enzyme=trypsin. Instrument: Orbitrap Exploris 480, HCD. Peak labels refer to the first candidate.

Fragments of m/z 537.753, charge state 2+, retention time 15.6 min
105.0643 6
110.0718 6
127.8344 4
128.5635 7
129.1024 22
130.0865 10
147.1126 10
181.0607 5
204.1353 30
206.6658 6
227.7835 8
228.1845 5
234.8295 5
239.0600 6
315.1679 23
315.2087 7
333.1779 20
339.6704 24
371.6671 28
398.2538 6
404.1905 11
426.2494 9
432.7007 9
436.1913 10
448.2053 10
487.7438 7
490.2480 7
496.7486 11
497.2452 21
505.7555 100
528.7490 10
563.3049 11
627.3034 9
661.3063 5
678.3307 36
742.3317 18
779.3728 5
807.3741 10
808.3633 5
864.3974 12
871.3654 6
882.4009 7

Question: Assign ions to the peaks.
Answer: y1+ +K at 147.1126; y2+ +G at 204.1353; y3+ +E at 333.1779; y4+ +D at 448.2053; b4+ at 490.2480; b5+ +H at 627.3034; b6+ +D at 742.3317; b6++ at 371.6671; b7+ +E at 871.3654; b7++ at 436.1913; y1-H2O+ at 129.1024; y1-NH3+ at 130.0865; y3-H2O+ at 315.1679; b4-CH4SO+ at 426.2494; b5-CH4SO+ at 563.3049; b6-CH4SO+ at 678.3307; b7-CH4SO+ at 807.3741; b8-CH4SO+ at 864.3974; a2+ at 228.1845; parent-CH4SO++ at 505.7555; parent-H2O++ at 528.7490; Imm-H at 110.0718

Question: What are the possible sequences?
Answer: RVSM(ox)HDEGK (99%)